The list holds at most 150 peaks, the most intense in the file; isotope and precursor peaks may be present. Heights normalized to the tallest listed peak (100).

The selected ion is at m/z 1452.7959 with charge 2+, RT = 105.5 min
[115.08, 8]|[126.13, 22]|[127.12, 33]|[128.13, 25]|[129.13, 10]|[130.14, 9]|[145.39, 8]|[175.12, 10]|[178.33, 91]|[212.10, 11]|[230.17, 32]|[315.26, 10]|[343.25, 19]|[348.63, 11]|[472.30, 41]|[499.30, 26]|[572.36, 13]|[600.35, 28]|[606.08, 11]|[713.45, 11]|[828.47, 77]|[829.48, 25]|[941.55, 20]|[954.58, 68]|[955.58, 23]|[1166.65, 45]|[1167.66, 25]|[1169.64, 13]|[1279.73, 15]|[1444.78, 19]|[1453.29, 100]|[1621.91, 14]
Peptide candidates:
1. [TMT6plex]-LEQLDLGGNDLEVLPDTLGALPNLR [99%]
Chemical formula: C125[13C]4H215N32[15N]O42
Calculated mass: 2903.5807 Da
Matched intensity: 67%
Cleavages seen: 12 of 24
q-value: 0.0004
Organism: Homo sapiens
Measured neutral mass: 2903.577 Da
Order not fixed by the main ion series: G7-N9, D10-V13, P15-D16, T17-L21, P22-L24
Assigned peaks: 126.13 is tag reporter, 127.12 is tag reporter, 128.13 is tag reporter, 129.13 is tag reporter, 130.14 is tag reporter, 175.12 is y1, 212.10 is int PN, 230.17 is intact tag, 315.26 is a1, 343.25 is b1, 472.30 is b2, 499.30 is y4, 572.36 is a3, 600.35 is b3, 713.45 is b4, 828.47 is b5, 941.55 is b6, 954.58 is y9, 955.58 is y9 isotope, 1166.65 is y11, 1167.66 is y11 isotope, 1169.64 is b9, 1279.73 is y12

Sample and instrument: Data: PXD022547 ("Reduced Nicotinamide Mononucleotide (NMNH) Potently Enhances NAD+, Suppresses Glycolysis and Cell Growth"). Source species: Homo sapiens. Sample details: material: cultured cells. The peptides result from digestion with trypsin. Instrument: Orbitrap Fusion Lumos (fragmentation by HCD).